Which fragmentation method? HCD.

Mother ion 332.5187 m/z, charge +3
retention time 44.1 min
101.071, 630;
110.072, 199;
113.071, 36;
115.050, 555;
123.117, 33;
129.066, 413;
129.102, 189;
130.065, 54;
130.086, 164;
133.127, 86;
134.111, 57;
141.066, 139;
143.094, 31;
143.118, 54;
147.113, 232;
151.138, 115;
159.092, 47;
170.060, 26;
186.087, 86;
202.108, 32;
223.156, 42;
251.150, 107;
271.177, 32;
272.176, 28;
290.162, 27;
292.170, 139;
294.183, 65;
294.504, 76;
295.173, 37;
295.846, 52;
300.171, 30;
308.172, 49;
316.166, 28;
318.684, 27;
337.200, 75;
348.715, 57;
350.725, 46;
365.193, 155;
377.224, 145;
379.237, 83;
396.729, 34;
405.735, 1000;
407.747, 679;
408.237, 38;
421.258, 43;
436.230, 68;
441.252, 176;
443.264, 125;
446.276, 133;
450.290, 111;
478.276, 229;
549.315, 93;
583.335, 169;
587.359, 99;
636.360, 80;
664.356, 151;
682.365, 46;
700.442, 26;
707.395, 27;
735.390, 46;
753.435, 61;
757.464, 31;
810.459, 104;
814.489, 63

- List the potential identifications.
  GGAGGLHLWK
Certainty: 99%
Other candidates: none found

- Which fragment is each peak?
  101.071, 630 GA-CO internal;
110.072, 199 immonium H;
113.071, 36 ?;
115.050, 555 b2;
123.117, 33 ?;
129.066, 413 GA internal;
129.102, 189 y1-H2O;
130.065, 54 ?;
130.086, 164 y1-NH3;
133.127, 86 ?;
134.111, 57 ?;
141.066, 139 ?;
143.094, 31 ?;
143.118, 54 ?;
147.113, 232 y1;
151.138, 115 ?;
159.092, 47 immonium W;
170.060, 26 ?;
186.087, 86 b3;
202.108, 32 ?;
223.156, 42 LH-CO internal;
251.150, 107 LH internal;
271.177, 32 ?;
272.176, 28 LW-CO internal;
290.162, 27 ?;
292.170, 139 y4^2;
294.183, 65 ?;
294.504, 76 y8^3;
295.173, 37 ?;
295.846, 52 ?;
300.171, 30 LW internal;
308.172, 49 GLH internal;
316.166, 28 y2-NH3;
318.684, 27 ?;
337.200, 75 ?;
348.715, 57 y5^2;
350.725, 46 ?;
365.193, 155 GGLH internal;
377.224, 145 y6^2;
379.237, 83 ?;
396.729, 34 ?;
405.735, 1000 y7^2;
407.747, 679 ?;
408.237, 38 ?;
421.258, 43 GLHL internal;
436.230, 68 ?;
441.252, 176 y8^2;
443.264, 125 ?;
446.276, 133 y3;
450.290, 111 ?;
478.276, 229 ?;
549.315, 93 ?;
583.335, 169 y4;
587.359, 99 ?;
636.360, 80 ?;
664.356, 151 ?;
682.365, 46 ?;
700.442, 26 ?;
707.395, 27 ?;
735.390, 46 ?;
753.435, 61 y6;
757.464, 31 ?;
810.459, 104 y7;
814.489, 63 ?